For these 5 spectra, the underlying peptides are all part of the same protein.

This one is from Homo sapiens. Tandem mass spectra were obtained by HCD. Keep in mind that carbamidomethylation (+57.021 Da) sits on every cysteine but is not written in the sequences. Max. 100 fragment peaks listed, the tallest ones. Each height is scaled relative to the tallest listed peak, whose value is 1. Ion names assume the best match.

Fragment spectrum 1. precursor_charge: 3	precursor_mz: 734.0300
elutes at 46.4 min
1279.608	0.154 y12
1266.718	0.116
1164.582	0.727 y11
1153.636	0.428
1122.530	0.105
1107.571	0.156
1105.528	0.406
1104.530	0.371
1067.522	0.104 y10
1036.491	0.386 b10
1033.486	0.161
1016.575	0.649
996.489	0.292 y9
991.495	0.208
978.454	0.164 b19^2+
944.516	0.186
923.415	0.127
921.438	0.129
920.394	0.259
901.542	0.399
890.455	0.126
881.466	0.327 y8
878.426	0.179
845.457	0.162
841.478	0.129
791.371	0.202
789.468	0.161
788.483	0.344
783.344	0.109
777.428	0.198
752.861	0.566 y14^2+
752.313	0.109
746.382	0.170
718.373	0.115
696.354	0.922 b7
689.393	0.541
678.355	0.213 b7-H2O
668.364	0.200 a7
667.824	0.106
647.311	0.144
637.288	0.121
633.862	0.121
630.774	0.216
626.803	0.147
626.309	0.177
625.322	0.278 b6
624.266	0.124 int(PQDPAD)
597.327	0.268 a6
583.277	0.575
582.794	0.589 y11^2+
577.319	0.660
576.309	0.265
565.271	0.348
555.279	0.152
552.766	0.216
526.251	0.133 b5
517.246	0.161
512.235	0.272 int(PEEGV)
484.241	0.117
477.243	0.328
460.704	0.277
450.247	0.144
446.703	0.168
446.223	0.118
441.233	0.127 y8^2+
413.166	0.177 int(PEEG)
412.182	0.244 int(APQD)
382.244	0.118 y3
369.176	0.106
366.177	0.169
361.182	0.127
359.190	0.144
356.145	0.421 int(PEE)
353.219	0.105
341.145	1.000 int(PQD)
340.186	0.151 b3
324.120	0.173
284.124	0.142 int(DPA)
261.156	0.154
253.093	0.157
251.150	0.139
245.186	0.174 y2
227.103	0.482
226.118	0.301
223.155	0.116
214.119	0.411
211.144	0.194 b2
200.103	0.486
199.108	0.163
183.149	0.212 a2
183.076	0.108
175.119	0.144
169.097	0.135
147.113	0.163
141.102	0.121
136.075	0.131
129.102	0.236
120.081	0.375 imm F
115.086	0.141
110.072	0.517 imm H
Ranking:
1) LPEEGVAPQDPADGGHTFHIL - 0.99

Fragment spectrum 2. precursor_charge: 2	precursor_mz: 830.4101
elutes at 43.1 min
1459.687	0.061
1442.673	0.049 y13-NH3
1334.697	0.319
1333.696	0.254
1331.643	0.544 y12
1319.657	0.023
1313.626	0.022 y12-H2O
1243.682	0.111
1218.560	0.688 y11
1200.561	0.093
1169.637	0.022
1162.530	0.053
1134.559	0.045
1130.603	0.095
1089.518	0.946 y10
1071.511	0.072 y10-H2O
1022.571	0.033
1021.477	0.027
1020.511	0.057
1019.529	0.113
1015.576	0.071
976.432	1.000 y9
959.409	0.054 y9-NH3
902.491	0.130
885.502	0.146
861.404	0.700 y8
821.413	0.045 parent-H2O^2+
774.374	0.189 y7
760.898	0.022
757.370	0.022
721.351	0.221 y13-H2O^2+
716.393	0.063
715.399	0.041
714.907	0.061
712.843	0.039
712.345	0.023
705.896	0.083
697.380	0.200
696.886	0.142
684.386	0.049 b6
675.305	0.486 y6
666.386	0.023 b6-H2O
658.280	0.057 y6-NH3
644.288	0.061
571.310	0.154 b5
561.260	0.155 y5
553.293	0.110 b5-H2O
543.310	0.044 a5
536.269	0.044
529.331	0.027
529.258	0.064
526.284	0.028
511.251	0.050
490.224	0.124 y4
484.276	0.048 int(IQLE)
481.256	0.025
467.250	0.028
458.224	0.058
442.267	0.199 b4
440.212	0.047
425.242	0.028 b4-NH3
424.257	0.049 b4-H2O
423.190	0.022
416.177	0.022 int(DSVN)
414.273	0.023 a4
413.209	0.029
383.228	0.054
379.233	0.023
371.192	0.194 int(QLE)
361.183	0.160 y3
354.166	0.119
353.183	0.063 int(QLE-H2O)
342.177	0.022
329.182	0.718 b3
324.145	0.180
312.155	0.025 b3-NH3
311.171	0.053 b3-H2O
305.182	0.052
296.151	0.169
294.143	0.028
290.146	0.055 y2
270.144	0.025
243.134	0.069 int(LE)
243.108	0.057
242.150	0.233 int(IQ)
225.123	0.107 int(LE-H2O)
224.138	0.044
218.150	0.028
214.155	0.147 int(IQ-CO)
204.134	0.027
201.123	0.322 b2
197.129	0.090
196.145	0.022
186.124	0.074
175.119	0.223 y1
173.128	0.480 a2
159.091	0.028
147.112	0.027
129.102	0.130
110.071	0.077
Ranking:
1) SIQLELDSVNAEADR - 0.99

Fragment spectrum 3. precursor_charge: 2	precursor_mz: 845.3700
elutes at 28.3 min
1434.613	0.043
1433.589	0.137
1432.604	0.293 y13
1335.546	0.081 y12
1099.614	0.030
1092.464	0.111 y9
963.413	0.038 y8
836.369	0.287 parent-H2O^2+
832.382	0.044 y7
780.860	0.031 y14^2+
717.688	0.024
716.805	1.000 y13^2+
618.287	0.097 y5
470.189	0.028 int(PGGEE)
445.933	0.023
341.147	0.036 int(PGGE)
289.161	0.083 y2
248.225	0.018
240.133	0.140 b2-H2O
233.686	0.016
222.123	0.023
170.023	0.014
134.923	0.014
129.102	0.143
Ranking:
1) EKPGGEEMDVAEENR - 0.99

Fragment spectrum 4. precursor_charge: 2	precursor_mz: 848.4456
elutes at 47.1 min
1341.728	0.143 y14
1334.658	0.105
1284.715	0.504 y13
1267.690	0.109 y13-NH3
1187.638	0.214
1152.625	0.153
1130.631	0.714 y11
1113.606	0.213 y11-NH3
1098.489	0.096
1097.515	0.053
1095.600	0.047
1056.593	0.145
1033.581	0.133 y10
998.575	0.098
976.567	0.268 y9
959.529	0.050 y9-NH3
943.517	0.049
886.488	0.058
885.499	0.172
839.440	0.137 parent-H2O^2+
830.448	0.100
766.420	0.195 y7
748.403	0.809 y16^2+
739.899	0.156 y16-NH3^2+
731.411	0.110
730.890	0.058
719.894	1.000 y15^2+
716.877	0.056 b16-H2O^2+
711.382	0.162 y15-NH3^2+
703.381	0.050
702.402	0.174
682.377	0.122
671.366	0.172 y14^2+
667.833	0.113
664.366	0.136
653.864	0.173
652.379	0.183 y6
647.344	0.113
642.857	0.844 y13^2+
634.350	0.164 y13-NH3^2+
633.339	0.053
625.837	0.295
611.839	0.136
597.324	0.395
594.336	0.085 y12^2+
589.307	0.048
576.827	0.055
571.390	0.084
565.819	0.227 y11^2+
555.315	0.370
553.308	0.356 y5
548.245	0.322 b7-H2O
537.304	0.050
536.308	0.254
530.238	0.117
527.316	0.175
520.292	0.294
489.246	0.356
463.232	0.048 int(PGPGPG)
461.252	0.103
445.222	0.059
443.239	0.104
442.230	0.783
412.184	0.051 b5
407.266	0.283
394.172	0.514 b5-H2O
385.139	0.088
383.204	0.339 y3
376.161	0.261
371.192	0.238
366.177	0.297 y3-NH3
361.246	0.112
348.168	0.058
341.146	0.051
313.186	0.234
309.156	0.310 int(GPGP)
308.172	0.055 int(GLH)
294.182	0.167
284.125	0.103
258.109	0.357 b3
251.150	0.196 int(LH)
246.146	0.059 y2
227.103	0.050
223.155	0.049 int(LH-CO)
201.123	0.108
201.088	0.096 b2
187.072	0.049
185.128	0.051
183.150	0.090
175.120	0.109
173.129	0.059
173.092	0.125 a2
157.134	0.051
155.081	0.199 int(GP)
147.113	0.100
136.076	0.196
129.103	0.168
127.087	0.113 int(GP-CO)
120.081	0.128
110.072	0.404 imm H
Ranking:
1) EAGPGPGPGPLNVGLHLN - 0.99

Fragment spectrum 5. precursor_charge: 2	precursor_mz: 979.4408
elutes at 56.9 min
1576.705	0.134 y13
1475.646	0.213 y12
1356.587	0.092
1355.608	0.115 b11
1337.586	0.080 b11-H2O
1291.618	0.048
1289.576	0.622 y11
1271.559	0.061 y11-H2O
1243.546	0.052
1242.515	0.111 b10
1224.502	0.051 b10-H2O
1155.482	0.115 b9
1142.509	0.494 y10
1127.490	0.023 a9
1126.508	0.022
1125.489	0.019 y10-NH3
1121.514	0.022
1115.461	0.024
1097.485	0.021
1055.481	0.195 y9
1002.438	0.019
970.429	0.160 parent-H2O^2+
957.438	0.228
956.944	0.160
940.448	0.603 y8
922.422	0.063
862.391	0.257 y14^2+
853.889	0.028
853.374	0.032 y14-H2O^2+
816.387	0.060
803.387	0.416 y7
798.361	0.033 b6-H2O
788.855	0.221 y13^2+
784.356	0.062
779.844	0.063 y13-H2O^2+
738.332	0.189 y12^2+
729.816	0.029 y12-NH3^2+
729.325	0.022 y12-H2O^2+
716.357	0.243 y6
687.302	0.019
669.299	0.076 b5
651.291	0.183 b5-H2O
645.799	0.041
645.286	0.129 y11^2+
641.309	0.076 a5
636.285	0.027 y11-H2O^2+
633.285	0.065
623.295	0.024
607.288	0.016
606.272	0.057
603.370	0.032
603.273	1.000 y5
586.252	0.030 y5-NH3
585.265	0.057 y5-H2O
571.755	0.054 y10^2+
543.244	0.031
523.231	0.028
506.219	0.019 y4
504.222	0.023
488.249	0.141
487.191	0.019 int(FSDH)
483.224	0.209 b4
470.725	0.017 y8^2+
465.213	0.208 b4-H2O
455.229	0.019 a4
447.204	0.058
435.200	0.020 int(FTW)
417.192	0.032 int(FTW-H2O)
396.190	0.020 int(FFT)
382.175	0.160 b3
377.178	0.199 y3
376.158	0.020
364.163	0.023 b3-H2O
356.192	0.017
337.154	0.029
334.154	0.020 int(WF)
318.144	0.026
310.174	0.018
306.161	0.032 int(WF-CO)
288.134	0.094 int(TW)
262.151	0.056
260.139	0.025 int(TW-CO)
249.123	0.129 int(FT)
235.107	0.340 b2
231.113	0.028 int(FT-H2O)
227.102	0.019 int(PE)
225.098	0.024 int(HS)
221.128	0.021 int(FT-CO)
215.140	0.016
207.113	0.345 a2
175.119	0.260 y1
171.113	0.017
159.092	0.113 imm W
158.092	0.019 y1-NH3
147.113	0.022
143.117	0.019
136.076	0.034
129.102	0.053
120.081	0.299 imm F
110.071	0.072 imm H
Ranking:
1) SFFTWFSDHSLPESDR - 0.99

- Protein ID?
  Testis-specific Y-encoded-like protein 6 (TSPYL6, Q8N831).

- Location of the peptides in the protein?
  LPEEGVAPQDPADGGHTFHIL (54-74), EKPGGEEMDVAEENR (164-178), EAGPGPGPGPLNVGLHLN (186-203), SIQLELDSVNAEADR (207-221), SFFTWFSDHSLPESDR (349-364).

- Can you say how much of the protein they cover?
  Sequence coverage is 21% (85 of 410 residues).